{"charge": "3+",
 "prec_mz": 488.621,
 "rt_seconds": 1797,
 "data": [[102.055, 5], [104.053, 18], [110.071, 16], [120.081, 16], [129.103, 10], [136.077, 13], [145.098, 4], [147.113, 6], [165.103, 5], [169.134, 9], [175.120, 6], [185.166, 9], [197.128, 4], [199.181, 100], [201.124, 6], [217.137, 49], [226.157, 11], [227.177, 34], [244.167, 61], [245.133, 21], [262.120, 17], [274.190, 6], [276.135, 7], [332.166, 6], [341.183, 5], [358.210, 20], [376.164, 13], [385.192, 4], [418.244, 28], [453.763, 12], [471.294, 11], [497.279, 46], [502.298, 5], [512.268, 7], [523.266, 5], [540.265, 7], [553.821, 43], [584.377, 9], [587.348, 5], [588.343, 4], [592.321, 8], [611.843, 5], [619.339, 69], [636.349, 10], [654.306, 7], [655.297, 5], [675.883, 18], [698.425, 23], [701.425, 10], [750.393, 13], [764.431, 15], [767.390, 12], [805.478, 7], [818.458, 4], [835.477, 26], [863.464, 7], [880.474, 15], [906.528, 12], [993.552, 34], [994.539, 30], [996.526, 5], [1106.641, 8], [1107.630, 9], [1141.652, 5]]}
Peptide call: LLMLSAHNILNPK (confidence 99%)
Mods: none; Elemental formula: C66H114N18O17S; Monoisotopic mass: 1462.8330 Da; Explained intensity: 71%; Cleavages seen: 12 of 12; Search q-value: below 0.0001; Protein match: DNA-directed RNA polymerase subunit beta' (rpoC, A0A1M6LZ86); Order taken from the database: none
What each peak is: 199.181 = a2, 619.339 = y11 2+, 244.167 = y2, 217.137 = int(LM-CO), 497.279 = b9 2+, 553.821 = b10 2+, 227.177 = b2, 993.552 = b9, 418.244 = y7 2+, 835.477 = y7, 698.425 = y6, 245.133 = int(LM), 358.210 = b3, 675.883 = y12 2+, 104.053 = imm(M), 110.071 = imm(H), 880.474 = b8, 906.528 = y8, 453.763 = y8 2+, 226.157 = y2-H2O, 471.294 = b4, 129.103 = y1-H2O, 584.377 = y5, 1106.641 = b10, 201.124 = int(LS), 332.166 = int(MLS), 147.113 = y1, 341.183 = y3-NH3, 818.458 = y7-NH3

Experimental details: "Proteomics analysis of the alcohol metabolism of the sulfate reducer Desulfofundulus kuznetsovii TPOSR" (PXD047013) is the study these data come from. The analysed material came from Desulfofundulus sp. TPOSR. Proteins were cut into peptides with trypsin. Tandem mass spectra were obtained on Orbitrap Exploris 480 by means of HCD fragmentation.